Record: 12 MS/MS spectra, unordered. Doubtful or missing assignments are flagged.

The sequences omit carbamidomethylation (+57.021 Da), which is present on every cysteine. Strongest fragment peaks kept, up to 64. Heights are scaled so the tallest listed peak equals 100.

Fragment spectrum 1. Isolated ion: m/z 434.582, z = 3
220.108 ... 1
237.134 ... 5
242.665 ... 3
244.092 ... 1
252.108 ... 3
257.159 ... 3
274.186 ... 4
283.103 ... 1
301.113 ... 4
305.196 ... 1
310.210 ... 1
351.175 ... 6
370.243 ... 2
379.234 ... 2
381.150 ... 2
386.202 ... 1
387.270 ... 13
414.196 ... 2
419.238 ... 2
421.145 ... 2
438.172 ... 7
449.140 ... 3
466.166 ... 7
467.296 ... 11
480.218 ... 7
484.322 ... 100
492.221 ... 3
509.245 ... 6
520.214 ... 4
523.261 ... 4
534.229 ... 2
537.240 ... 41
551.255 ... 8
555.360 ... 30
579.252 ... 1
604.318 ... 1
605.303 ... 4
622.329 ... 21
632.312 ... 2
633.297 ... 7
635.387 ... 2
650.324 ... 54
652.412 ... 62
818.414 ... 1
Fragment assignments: nothing assigned
Best match: no confident match

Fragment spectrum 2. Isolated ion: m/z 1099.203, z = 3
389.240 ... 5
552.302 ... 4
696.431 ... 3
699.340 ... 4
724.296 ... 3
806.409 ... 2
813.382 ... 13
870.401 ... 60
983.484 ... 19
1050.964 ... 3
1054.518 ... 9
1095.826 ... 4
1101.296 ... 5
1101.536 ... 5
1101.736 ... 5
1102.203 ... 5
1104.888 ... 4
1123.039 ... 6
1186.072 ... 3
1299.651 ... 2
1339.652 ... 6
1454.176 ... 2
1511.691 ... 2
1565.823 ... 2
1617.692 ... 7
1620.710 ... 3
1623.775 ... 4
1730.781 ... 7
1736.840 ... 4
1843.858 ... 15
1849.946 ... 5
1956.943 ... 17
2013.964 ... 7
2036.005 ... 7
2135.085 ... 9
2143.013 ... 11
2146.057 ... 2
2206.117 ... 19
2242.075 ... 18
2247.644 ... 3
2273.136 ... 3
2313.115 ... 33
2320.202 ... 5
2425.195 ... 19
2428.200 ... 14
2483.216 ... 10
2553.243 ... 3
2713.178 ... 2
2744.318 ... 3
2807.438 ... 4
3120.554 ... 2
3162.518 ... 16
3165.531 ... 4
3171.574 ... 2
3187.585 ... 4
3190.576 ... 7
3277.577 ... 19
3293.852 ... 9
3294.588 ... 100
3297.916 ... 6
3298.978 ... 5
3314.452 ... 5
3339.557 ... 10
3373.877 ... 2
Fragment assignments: y3 +ELK 389.240 | y4 +Y 552.302 | y5 +M[Oxidation] 699.340 | y6 +N 813.382 | y7 +G 870.401 | y8 +L 983.484 | y9 +A 1054.518 | y12 +GEV 1339.652 | y14 +LL 1565.823 | b13++ 724.296 | b15 +GL 1617.692 | b16 +I 1730.781 | b17 +L 1843.858 | b18 +L 1956.943 | b19 +G 2013.964 | b20 +E 2143.013 | b21 +V 2242.075 | b22 +A 2313.115 | b24 +LG 2483.216 | b26 +NM[Oxidation] 2744.318 | b27++ +Y 1454.176
Best match: SANYCHTSQGDP[Oxidation]IGLILLGEVALGNM[Oxidation]YELK
Probability correct: 30%
Alternatives: SANYCH[Oxidation]TSQGDPIGLILLGEVALGNM[Oxidation]YELK 5%
The peaks do not settle the modification site.

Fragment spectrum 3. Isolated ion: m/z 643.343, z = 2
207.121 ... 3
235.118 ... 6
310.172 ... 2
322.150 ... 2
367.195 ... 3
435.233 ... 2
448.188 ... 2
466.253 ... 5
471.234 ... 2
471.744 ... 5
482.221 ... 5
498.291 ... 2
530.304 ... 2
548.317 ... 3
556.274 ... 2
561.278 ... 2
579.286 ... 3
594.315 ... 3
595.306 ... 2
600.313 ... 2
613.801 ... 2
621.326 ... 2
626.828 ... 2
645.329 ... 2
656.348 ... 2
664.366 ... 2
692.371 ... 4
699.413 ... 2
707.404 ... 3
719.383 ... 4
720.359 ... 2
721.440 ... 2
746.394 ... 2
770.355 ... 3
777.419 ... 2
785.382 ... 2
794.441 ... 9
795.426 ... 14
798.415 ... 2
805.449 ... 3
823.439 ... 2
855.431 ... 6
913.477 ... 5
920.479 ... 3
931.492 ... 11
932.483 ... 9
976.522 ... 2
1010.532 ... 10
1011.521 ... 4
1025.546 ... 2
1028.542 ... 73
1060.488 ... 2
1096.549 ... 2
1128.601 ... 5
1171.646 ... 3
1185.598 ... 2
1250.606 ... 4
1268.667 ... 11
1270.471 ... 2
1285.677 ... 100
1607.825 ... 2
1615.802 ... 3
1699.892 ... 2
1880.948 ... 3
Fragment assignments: y2 +YK 310.172 | y3 +G 367.195 | y5 +IN 594.315 | y6 +I 707.404 | y7 +S 794.441 | y8 +H 931.492 | y8++ 466.253 | y9 +P 1028.542 | b6 579.286 | b7 +I 692.371 | b8 +I 805.449 | b10 +NG 976.522 | y7-NH3 777.419 | y8-H2O 913.477 | y9-H2O 1010.532 | y9-NH3 1011.521 | b6-H2O 561.278 | precursor 1285.677 | internal-PHS 322.150 | internal-PHSI 435.233 | internal-PHSII 548.317
Best match: ASVPHSIINGYK
Probability correct: 90%
Mods: none
Theoretical neutral mass: 1284.6826 Da
Share of listed intensity explained: 65%
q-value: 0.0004
Species: Mus musculus

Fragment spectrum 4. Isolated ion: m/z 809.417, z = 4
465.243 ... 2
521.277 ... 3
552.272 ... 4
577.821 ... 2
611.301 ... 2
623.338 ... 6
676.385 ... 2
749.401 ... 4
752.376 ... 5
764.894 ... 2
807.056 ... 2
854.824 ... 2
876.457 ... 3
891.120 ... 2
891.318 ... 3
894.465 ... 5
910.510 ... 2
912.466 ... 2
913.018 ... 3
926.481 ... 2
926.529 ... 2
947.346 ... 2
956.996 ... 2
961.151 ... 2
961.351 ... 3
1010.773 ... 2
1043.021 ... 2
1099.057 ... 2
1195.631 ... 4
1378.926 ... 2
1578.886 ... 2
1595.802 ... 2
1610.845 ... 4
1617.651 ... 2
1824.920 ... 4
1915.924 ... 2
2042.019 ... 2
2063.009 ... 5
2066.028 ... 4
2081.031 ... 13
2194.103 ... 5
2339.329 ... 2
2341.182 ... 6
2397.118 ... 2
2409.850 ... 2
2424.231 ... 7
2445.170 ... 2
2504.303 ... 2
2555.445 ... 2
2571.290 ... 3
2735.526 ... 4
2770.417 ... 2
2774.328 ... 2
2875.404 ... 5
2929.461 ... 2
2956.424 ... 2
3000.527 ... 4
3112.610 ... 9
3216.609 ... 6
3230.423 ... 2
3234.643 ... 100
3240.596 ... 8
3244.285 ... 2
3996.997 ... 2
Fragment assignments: y6 676.385 | y8 +HL 926.529 | y11 +PGD 1195.631 | y16++ 912.466 | y18 +QE 2081.031 | y20 +FI 2341.182 | y24 2770.417 | b4 465.243 | b5 +S 552.272 | b8 +LTQ 894.465 | b9++ +F 521.277 | b10++ +I 577.821 | b19 2194.103 | y18-H2O 2063.009 | b8-H2O 876.457 | precursor 3234.643
Best match: HVDISLTQFIQEYSHLQPGDHLTDVTLK
Probability correct: 90%
Mods: none
Theoretical neutral mass: 3233.6357 Da
Share of listed intensity explained: 53%
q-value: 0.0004
Species: Mus musculus

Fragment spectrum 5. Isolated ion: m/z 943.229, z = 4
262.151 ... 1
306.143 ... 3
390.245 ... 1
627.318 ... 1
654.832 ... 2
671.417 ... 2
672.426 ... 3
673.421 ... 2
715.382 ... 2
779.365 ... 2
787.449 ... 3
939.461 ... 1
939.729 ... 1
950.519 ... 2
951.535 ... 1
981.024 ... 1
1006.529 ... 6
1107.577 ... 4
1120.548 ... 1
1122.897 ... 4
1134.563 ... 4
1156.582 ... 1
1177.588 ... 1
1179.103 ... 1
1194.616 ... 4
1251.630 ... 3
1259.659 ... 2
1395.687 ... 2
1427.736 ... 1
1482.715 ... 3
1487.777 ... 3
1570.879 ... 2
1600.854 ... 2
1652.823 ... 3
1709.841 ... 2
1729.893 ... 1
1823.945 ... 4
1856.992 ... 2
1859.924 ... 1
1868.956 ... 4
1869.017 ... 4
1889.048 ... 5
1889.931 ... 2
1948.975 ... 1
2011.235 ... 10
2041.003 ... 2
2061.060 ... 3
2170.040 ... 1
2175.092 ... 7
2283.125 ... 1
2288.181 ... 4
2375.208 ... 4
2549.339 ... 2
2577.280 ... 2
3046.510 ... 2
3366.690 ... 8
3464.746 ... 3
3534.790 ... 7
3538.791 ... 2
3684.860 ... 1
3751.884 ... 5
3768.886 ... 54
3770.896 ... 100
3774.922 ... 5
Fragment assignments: y28++ 1482.715 | b11 1194.616 | b12 +G 1251.630 | b13++ +G 654.832 | b14 +S 1395.687 | b21++ 1120.548 | b11-NH3 1177.588
Best match: AYNLRSVAVYGGGSMWEQAKALQEGAEIVVCTPGR picked at isotope +2
Probability correct: 60%

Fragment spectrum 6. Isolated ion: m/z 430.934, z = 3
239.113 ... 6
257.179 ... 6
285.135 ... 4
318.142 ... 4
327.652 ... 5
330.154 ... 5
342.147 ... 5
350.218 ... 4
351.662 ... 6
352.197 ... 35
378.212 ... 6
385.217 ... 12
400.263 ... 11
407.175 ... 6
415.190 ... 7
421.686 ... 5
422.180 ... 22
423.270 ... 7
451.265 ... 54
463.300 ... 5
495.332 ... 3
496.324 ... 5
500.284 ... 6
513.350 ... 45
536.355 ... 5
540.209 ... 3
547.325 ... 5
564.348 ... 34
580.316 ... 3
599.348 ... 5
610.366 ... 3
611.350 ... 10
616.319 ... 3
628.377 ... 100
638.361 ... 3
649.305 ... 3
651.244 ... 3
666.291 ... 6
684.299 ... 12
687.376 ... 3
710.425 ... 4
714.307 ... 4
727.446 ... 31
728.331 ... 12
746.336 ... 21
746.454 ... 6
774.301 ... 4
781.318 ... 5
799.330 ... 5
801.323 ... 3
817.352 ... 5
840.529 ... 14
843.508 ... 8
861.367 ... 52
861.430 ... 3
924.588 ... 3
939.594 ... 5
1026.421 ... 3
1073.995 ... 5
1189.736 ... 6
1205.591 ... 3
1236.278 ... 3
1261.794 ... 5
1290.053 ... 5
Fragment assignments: y3 +RPK 400.263 | y4 +L 513.350 | y4++ 257.179 | y5 +D 628.377 | y6 +V 727.446 | y7 +L 840.529 | y8 +V 939.594 | y10 +HL 1189.736 | b2 +TH 239.113 | b3 +L 352.197 | b4 +V 451.265 | b5 +L 564.348 | y4-NH3 496.324 | y5-H2O 610.366 | y5-NH3 611.350 | a4 423.270 | a5 536.355 | internal-HLV 350.218 | internal-DLR 385.217 | internal-HLVL 463.300
Best match: THLVLVDLRPK
Probability correct: 99%
Mods: none
Theoretical neutral mass: 1289.7820 Da
Share of listed intensity explained: 58%
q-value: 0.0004
Species: Mus musculus

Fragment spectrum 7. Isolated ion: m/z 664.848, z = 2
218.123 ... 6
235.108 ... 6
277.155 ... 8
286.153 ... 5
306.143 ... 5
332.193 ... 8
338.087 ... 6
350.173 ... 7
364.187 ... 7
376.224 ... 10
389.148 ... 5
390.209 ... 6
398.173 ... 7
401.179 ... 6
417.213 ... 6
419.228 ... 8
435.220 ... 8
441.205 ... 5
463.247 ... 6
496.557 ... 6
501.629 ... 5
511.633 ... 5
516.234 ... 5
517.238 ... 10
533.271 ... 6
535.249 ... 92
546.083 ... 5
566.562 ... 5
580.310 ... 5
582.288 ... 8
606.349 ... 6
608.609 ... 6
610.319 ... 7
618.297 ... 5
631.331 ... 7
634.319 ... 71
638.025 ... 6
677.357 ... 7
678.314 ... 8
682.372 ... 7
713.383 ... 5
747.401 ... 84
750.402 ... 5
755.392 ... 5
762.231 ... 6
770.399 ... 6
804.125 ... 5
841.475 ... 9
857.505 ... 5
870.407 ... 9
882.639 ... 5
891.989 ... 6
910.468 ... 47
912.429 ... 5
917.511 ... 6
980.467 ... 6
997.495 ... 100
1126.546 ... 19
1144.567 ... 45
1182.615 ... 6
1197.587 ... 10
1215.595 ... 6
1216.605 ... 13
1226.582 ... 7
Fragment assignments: y4 535.249 | y5 +V 634.319 | y6 +L 747.401 | y7 +Y 910.468 | y8 +S 997.495 | y9 +F 1144.567 | y10 +A 1215.595 | b3 +LAF 332.193 | b4 +S 419.228 | b5 +Y 582.288 | y4-H2O 517.238 | y8-NH3 980.467 | y9-H2O 1126.546 | y10-H2O 1197.587 | b6-H2O 677.357 | internal-FS 235.108 | internal-YL 277.155 | internal-VW 286.153 | internal-AFS 306.143 | internal-SYL 364.187 | internal-YLV 376.224 | internal-FSY 398.173 | internal-VWD 401.179
Best match: LAFSYLVWDSK
Probability correct: 99%
Mods: none
Theoretical neutral mass: 1327.6812 Da
Share of listed intensity explained: 70%
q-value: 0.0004
Species: Mus musculus

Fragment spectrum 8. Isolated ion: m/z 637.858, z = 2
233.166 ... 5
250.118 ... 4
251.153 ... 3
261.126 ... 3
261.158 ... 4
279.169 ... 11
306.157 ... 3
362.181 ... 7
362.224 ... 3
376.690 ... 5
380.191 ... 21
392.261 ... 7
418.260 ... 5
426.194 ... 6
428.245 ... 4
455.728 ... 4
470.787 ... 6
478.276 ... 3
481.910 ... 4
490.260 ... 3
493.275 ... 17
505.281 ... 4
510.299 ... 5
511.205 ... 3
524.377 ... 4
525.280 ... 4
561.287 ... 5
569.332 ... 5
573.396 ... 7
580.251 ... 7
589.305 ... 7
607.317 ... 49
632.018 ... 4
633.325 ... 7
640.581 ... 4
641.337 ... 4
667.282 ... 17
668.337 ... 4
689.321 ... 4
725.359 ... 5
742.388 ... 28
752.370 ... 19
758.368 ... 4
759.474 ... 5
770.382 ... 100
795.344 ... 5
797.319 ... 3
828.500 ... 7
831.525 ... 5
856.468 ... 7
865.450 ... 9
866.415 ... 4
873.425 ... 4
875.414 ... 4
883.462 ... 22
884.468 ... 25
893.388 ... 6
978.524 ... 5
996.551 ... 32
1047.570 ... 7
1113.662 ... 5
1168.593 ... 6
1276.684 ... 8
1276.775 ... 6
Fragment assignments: nothing assigned
Best match: unidentified

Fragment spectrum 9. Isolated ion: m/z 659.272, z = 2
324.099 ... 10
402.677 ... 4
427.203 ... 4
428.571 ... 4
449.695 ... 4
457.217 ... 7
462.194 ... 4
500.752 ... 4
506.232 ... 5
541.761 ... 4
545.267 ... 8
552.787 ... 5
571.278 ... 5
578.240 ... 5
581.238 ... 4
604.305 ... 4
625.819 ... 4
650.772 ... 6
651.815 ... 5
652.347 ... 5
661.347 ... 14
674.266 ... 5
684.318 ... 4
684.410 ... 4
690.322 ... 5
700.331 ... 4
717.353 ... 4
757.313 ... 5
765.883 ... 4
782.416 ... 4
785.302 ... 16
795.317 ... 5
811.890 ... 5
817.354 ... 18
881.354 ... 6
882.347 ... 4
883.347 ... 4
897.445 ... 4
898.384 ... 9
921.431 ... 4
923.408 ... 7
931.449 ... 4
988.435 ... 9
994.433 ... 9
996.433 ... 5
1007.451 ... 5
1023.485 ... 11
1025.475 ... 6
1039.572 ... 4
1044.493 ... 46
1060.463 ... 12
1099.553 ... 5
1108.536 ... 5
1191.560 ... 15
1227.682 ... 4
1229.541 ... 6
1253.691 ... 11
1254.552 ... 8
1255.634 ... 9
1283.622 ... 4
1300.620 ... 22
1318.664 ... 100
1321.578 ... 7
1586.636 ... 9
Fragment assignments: y3 +DHR 427.203 | y7 881.354 | y8 +L 994.433 | b2 +YC 324.099 | b5 +LSG 581.238 | y7-CH4SO 817.354
Best match: YCLSGM[Oxidation]YDHR
Probability correct: 45%

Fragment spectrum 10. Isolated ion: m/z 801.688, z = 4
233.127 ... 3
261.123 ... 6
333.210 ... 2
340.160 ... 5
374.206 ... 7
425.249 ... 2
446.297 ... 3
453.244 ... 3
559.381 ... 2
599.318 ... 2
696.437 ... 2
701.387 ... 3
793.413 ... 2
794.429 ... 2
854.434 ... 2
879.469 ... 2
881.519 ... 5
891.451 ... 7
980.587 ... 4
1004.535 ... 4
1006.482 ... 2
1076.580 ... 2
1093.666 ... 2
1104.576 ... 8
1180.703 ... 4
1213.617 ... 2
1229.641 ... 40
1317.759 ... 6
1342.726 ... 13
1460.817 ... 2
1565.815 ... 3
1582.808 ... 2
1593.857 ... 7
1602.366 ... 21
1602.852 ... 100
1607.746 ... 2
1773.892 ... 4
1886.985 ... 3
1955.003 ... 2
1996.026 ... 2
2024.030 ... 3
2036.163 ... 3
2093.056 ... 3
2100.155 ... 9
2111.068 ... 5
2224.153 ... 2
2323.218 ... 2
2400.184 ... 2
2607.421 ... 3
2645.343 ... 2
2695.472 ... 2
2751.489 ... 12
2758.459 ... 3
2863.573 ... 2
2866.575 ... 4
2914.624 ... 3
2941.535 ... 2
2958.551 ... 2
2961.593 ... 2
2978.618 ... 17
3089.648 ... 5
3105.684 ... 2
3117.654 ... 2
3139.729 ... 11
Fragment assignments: y3 +SVK 333.210 | y4 +L 446.297 | y5 +I 559.381 | y6 +H 696.437 | y8 +GQ 881.519 | y9 +V 980.587 | y10 +L 1093.666 | y11 +S 1180.703 | y12 +H 1317.759 | y19 2100.155 | y24 2607.421 | y26 +GS 2751.489 | y28 +NL 2978.618 | b3 +PQN 340.160 | b4 +L 453.244 | b9 854.434 | b11 +LH 1104.576 | b17 1773.892 | b18 +L 1886.985 | b19 +H 2024.030 | b20 +S 2111.068 | b21 +L 2224.153 | b22 +V 2323.218 | b25 +GQH 2645.343 | b26 +I 2758.459 | b28 +LS 2958.551 | y19-CH4SO 2036.163 | y28-CH4SO 2914.624 | y28-NH3 2961.593 | y29-NH3 3089.648 | b20-H2O 2093.056 | b28-NH3 2941.535 | a4 425.249 | a11 1076.580 | a19 1996.026 | precursor++ 1602.366
Best match: PQNLGSSGLLHPQM[Oxidation]SPLLHSLVGQHILSVK
Probability correct: 98%
Mods: oxidation on M14
Theoretical neutral mass: 3202.7285 Da
Share of listed intensity explained: 40%
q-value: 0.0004
Species: Mus musculus

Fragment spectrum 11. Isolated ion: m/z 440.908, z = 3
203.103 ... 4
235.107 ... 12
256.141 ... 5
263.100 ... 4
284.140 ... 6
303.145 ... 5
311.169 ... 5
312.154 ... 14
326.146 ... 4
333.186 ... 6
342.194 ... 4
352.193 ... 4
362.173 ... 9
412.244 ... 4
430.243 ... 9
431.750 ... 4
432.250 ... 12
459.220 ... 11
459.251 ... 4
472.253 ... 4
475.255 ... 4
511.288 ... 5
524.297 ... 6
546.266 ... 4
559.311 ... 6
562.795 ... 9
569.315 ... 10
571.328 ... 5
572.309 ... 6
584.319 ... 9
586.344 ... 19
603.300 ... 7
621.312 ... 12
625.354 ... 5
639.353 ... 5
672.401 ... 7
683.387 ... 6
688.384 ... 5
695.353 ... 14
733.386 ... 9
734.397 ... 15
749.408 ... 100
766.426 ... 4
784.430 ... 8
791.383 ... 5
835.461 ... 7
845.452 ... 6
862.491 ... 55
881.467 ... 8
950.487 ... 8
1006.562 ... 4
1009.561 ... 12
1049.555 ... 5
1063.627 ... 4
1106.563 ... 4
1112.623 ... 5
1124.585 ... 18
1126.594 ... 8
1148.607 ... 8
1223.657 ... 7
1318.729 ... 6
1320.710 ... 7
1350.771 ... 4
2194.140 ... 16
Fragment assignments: y2 +WK 333.186 | y3 +P 430.243 | y4 +R 586.344 | y5 +Y 749.408 | y6 +I 862.491 | y6++ 431.750 | y7 +F 1009.561 | y8 +D 1124.585 | y8++ 562.795 | y9 +V 1223.657 | b3 +PVD 312.154 | b4 +F 459.220 | b5 +I 572.309 | y4-NH3 569.315 | y8-H2O 1106.563 | precursor 1320.710 | internal-DF-CO 235.107 | internal-PW-CO 256.141 | internal-DF 263.100 | internal-PW 284.140 | internal-VDF 362.173 | internal-VDFI 475.255 | internal-YRPW 603.300
Best match: PVDFIYRPWK
Probability correct: 99%
Mods: none
Theoretical neutral mass: 1319.7026 Da
Share of listed intensity explained: 56%
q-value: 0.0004
Species: Mus musculus

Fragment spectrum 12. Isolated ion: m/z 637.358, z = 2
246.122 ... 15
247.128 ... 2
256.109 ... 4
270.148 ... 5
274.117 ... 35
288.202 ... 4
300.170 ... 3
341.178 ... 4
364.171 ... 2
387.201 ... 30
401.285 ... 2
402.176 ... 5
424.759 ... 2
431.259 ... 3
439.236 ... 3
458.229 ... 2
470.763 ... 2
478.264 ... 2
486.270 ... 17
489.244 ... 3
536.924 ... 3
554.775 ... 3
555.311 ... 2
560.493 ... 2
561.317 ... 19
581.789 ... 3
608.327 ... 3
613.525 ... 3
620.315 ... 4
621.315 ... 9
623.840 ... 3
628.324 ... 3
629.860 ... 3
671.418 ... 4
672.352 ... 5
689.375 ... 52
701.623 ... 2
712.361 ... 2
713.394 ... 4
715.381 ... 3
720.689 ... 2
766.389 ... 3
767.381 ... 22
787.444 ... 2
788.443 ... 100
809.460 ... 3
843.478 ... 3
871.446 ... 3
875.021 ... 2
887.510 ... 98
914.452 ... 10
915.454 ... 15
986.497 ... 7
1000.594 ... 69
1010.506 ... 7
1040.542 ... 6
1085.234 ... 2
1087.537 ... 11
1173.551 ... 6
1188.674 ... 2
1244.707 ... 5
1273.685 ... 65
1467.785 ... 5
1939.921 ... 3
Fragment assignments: y2 +LR 288.202 | y3 +L 401.285 | y4 +C 561.317 | y5 +Q 689.375 | y6 +V 788.443 | y7 +V 887.510 | y8 +L 1000.594 | b2 +SW 274.117 | b3 +L 387.201 | b4 +V 486.270 | b6 +VQ 713.394 | y5-NH3 672.352 | b2-H2O 256.109 | a2 246.122 | internal-WL 300.170 | internal-QCL 402.176
Best match: SWLVVQCLLR
Probability correct: 99%
Mods: only the fixed ones
Theoretical neutral mass: 1272.7013 Da
Share of listed intensity explained: 64%
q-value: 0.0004
Species: Mus musculus

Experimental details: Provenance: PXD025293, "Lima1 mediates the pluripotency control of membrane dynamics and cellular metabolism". The specimen is from Mus musculus. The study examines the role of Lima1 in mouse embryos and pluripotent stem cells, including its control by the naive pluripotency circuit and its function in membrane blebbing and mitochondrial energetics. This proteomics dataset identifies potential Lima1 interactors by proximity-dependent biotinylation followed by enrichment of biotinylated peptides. Protease used: trypsin. Source instrument: timsTOF Pro. Note that fragments of known charge are reported as if singly charged.